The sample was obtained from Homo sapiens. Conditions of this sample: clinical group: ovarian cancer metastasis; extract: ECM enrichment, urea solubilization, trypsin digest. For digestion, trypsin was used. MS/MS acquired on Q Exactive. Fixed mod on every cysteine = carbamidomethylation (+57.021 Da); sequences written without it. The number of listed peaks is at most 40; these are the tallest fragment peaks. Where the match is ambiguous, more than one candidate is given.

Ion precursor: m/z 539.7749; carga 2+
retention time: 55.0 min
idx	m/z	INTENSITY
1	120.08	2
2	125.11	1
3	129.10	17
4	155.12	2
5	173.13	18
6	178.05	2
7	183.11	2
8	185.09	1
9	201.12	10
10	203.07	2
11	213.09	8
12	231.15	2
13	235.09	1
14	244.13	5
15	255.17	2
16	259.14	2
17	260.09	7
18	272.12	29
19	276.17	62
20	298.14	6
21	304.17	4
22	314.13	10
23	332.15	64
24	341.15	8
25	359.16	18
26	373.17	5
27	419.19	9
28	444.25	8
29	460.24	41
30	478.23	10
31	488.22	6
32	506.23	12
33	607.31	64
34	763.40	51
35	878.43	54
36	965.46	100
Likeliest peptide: LSDGVFKPDT - very strong, 99%
PTMs: none
Calculated mass: 1077.5342 Da
Bond coverage: 8 of 9
Protein: Prolargin (PRELP, P51888)
Position in protein: 207-216
Taxon: Homo sapiens
Specificity: one end was not made by the enzyme
Order taken from the database: D9-T10
Ion assignments: 235.09 y2 | 332.15 y3 | 460.24 y4 | 607.31 y5 | 763.40 y7 | 878.43 y8 | 965.46 y9 | 201.12 b2 | 373.17 b4 | 314.13 y3-H2O | 183.11 b2-H2O | 298.14 b3-H2O | 173.13 a2 | 185.09 int. PD-CO | 203.07 int. SD | 213.09 int. PD | 260.09 int. SDG | 272.12 int. DGV | 276.17 int. FK | 304.17 int. GVF | 359.16 int. SDGV | 419.19 int. DGVF | 120.08 immonium F